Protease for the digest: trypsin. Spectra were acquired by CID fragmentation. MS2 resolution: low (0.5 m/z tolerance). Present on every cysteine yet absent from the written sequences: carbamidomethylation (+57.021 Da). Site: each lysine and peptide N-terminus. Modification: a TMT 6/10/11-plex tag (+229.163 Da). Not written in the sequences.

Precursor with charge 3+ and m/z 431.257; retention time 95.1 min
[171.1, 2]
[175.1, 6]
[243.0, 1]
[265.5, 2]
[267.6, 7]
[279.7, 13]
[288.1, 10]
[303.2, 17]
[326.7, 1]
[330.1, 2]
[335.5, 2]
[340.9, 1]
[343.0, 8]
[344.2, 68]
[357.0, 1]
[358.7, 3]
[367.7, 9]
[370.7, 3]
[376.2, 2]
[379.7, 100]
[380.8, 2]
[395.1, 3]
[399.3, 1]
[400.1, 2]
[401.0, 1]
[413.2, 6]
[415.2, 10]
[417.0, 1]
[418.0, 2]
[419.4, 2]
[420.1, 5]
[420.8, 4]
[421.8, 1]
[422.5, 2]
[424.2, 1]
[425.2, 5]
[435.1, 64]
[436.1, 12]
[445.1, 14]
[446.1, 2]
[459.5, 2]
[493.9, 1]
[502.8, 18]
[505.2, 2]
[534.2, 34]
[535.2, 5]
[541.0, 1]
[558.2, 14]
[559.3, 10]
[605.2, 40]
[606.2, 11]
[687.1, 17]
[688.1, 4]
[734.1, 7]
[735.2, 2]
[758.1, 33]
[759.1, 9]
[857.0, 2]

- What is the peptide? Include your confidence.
  SQLEAVFLR, 0.99

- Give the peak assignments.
  175.1  y1
267.6  y4²⁺
279.7  b3²⁺
288.1  y2
303.2  y5²⁺
344.2  b4²⁺
358.7  y6-H2O²⁺
367.7  y6²⁺
370.7  b5-H2O²⁺
379.7  b5²⁺
415.2  y7-H2O²⁺
420.1  b6-H2O²⁺
435.1  y3
436.1  y3 13C
445.1  b2
446.1  b2 13C
502.8  b7²⁺
534.2  y4
535.2  y4 13C
558.2  b3
605.2  y5
606.2  y5 13C
687.1  b4
688.1  b4 13C
734.1  y6
735.2  y6 13C
758.1  b5
759.1  b5 13C

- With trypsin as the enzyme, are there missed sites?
  No missed sites.